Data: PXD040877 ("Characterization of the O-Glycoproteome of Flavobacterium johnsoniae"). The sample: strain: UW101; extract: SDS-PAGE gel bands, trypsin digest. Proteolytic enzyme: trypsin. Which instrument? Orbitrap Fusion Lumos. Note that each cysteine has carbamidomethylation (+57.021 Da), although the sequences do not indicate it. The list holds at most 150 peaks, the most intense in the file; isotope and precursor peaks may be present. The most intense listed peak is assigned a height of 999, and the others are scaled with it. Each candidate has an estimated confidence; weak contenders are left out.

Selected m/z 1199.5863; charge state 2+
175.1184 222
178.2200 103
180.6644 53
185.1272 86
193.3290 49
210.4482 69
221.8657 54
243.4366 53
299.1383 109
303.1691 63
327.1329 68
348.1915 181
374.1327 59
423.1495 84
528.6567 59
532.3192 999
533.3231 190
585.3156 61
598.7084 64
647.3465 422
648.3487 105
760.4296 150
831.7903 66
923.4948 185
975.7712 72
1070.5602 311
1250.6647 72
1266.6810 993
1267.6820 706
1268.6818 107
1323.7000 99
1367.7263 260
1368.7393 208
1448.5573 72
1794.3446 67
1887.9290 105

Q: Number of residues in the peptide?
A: 21 residues.

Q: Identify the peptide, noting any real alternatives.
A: LAYYGSDNFTPVFYLN(deam)GATKR
Assignment confidence: 99%

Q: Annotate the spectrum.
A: 175.1184 y_1, 532.3192 y_5, 647.3465 y_6, 760.4296 y_7, 923.4948 y_8, 1070.5602 y_9, 585.3156 y_10^2+, 1266.6810 y_11, 1367.7263 y_12, 1887.9290 y_17, 185.1272 b_2, 348.1915 b_3, 299.1383 internal YY-28, 327.1329 internal YY, 374.1327 internal GSDN, 423.1495 internal YGSD, 533.3231 y_5 isotope, 648.3487 y_6 isotope, 1267.6820 y_11 isotope, 1268.6818 y_11 2nd isotope, 1368.7393 y_12 isotope

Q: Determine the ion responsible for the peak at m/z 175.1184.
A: m/z 175.1184 corresponds to y_1, i.e. the last residue (R), charge 1+.

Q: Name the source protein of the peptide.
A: SusC-like TonB-dependent receptor (Fjoh_1560, A5FJN2), residues 480 to 500.

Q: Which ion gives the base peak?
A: m/z 532.3192 is identified as y_5, representing the last 5 residues (GATKR), charge 1+.

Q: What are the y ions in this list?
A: y1, y5, y6, y7, y8, y9, y10, y11, y12 and y17.